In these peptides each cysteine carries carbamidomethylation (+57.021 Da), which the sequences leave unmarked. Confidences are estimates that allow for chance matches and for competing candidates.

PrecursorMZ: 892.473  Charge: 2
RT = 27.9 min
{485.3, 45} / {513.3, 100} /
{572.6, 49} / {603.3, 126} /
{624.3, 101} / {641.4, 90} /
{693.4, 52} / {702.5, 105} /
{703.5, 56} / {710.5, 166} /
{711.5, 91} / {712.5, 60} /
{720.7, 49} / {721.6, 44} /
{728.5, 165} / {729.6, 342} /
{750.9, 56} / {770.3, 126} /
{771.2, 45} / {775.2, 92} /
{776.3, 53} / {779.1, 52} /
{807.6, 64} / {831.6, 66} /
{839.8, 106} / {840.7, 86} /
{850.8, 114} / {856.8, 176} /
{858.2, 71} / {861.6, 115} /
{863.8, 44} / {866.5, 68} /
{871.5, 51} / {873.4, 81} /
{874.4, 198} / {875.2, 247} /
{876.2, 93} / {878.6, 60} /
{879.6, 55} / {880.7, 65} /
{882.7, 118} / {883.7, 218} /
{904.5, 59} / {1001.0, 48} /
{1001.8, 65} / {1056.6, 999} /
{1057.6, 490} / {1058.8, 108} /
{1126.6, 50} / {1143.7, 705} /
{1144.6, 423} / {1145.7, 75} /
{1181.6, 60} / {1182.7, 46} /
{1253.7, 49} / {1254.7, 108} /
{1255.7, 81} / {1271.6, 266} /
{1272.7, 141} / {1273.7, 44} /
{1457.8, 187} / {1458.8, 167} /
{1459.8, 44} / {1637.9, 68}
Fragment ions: 603.3 is y6, 702.5 is y7 +V, 831.6 is y8 +E, 1056.6 is y11 +PAG, 1143.7 is y12 +S, 572.6 is y12^2+, 1271.6 is y13 +Q, 1457.8 is y14 +W, 729.6 is y14^2+, 779.1 is y15^2+ +V, 513.3 is b5, 641.4 is b6 +Q, 728.5 is b7 +S, 1181.6 is b12, 1637.9 is b17, 871.5 is y9-17, 1126.6 is y12-17, 1253.7 is y13-18, 624.3 is b6-17, 710.5 is b7-18, 878.6 is b9-18, 1254.7 is y13-17 or a13, 883.7 is precursor-18^2+, 703.5 is y7 M+1, 1057.6 is y11 M+1, 1144.6 is y12 M+1, 1182.7 is b12 M+1, 1272.7 is y13 M+1, 1458.8 is y14 M+1
Call: GLGVWQSPAGEVTANAVK (0.99)
Modified residues: none | Molecular formula: C79H126N22O25 | Intensity explained: 65% | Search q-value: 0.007 | Order taken from the database: G1-G3, P8-G10, T13-V17

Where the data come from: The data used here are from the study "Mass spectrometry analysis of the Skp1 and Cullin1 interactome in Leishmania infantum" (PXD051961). Sample species: Leishmania infantum. Conditions of this sample: material: promastigote cells; genotype: parental Cas9 T7 (untagged control); treatment: anti-myc pull-down, no bait (control); extract: anti-myc immunoprecipitate, on-bead tryptic digest. Protease for the digest: trypsin. MS instrument: LTQ Orbitrap Velos | fragmentation: CID. MS2 resolution: low (0.5 m/z tolerance).